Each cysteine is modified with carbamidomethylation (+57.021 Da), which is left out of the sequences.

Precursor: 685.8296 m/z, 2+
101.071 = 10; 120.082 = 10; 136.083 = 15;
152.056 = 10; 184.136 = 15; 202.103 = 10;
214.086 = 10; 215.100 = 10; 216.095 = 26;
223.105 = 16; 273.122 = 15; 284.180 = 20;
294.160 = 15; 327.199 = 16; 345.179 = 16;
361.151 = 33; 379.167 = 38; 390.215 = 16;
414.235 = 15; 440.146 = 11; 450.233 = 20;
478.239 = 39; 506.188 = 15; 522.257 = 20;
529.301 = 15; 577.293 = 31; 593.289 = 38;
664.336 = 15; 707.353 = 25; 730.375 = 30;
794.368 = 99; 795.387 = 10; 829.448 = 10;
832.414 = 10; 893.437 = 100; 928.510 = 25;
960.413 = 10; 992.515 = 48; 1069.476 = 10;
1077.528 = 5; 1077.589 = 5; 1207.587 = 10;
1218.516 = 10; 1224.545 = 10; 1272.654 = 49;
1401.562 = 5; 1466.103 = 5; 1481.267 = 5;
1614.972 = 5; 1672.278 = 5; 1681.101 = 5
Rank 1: YSQVVSNALDM[Oxidation]K 0.90
Modifications: oxidation on M11 | Chemical formula: C58H95N15O21S | Error: -7.4 ppm | Bonds covered: 9 of 11 | Neutral mass: 1369.645 Da | Residues whose order the peaks leave open: S2-Q3, L9-D10
Fragment annotation: 522.257 is y4, 593.289 is y5, 707.353 is y6, 794.368 is y7, 893.437 is y8, 992.515 is y9, 1207.587 is y11, 379.167 is b3, 478.239 is b4, 577.293 is b5, 664.336 is b6, 1077.528 is b10, 1224.545 is b11, 730.375 is y7-CH4SO, 928.510 is y9-CH4SO, 361.151 is b3-H2O, 223.105 is a2, 450.233 is a4, 216.095 is int(SQ), 327.199 is int(QVV), 414.235 is int(SQVV), 101.071 is imm. Q

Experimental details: Sample from Arabidopsis thaliana. Digestion was done with trypsin. The instrument was TripleTOF 5600.